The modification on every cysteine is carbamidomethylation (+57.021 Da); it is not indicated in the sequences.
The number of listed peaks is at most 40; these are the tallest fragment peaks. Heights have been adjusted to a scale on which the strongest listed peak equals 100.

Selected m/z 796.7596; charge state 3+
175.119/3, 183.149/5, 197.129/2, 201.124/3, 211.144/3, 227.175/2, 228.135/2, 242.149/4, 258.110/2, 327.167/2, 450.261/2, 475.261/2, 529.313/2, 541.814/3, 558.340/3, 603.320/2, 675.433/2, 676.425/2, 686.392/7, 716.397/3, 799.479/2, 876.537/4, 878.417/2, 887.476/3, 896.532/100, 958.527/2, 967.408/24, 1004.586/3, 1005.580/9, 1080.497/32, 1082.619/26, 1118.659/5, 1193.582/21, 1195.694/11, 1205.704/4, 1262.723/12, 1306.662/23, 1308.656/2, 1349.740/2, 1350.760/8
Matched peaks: y1 +R at 175.119, y5 at 558.340, y6 +Q at 686.392, y7 +L at 799.479, y8 +P at 896.532, y9 +W at 1082.619, y9²⁺ at 541.814, y10 +L at 1195.694, b9 at 967.408, b10 +I at 1080.497, b11 +L at 1193.582, b12 +L at 1306.662, int. PL-CO at 183.149, int. SL at 201.124, int. PL at 211.144, int. IL at 227.175, int. IN at 228.135, int. LQ at 242.149
Ranked matches:
#1 DDSLHGDINILLWPLQNGVLR (highly likely)
PTMs: none
Precursor error: -1.2 ppm
Matched intensity: 78%
Bond coverage: 9 of 20
Protein match: NAD(P)H dehydrogenase [quinone] 1 (nqo1, A0A2R8PW65)
Taxon: Danio rerio

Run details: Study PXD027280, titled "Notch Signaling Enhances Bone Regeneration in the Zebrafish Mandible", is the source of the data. Organism(s): Danio rerio. The study asks how Notch signaling affects bone regeneration after mandibular injury in zebrafish, using pharmacological Notch inhibition and conditional transgenic Notch stimulation. Proteomics of the regenerating mandible tissue was used to examine how Notch shapes the metabolic landscape of the callus. Recorded for this sample: material: regenerating mandible tissue. The peptides result from digestion with trypsin. The spectra were recorded on Q Exactive HF. Multiply charged fragments may be listed at their singly charged m/z, since the data were charge-deconvoluted.